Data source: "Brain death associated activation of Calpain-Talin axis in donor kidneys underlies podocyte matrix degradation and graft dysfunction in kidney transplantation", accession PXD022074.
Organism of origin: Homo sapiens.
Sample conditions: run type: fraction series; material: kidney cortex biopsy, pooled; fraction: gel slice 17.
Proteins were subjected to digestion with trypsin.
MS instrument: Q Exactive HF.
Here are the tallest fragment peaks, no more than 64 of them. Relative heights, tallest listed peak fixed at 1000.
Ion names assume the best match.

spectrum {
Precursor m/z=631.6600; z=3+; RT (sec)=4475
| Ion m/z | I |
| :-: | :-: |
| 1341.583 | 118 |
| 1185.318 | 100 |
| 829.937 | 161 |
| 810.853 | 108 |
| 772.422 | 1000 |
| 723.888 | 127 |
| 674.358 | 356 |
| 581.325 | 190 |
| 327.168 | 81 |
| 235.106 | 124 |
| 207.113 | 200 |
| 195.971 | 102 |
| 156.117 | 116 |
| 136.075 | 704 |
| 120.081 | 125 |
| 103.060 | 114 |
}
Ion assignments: 581.325 is y9 2+, 674.358 is y11 2+, 723.888 is y12 2+, 772.422 is y13 2+, 829.937 is y14 2+, 235.106 is b2, 207.113 is a2, 120.081 is Imm-F, 136.075 is Imm-Y
Peptide: YADPVADLLDRWGVFR
Posterior probability: 90%
Lower-ranked matches: none
Modified residues: none | Chemical formula: C88H129N23O24 | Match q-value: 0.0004 | Protein: CTD small phosphatase-like protein (CTDSPL, O15194) | Protein positions: 174-189 | Protein's organism: Homo sapiens